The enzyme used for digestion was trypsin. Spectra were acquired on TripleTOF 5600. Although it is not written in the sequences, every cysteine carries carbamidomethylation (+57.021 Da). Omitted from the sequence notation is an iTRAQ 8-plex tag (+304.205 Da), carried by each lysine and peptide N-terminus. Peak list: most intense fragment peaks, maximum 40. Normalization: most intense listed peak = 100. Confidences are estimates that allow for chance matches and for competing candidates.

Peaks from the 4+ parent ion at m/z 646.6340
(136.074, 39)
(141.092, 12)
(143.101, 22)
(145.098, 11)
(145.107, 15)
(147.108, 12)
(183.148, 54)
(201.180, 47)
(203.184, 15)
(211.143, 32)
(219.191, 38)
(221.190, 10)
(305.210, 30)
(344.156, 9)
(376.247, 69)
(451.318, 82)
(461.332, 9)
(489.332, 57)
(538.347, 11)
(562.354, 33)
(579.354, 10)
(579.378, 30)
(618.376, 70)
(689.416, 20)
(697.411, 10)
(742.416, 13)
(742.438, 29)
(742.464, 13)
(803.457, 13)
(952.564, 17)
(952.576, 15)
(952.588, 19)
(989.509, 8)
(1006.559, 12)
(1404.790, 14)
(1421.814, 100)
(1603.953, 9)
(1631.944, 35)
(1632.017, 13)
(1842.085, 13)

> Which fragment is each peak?
451.318 -> y1 +K, 579.378 -> y2 +Q, 742.438 -> y3 +Y, 952.576 -> y5 +PL, 376.247 -> b1 +A, 489.332 -> b2 +I, 618.376 -> b3 +E, 689.416 -> b4 +A, 803.457 -> b5 +N, 989.509 -> b7 +EG, 1421.814 -> b8 +K, 1631.944 -> b10 +PL, 1842.085 -> b12 +PL, 562.354 -> y2-NH3, 1404.790 -> b8-NH3, 461.332 -> a2, 1603.953 -> a10, 183.148 -> int PL-CO, 211.143 -> int PL, 136.074 -> immonium Y, 305.210 -> cleaved tag

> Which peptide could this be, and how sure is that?
AIEANEGKPLPLYQK
Estimated confidence: 99%
Lower-ranked matches: none found

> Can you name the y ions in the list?
y1, y2, y3 and y5.

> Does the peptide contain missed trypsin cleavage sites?
No site was missed.

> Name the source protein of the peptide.
Mitochondrial dicarboxylate/tricarboxylate transporter DTC (Ahy_B10g106520, A0A444XBQ4), residues 98 to 112 (shared; other genes: 1).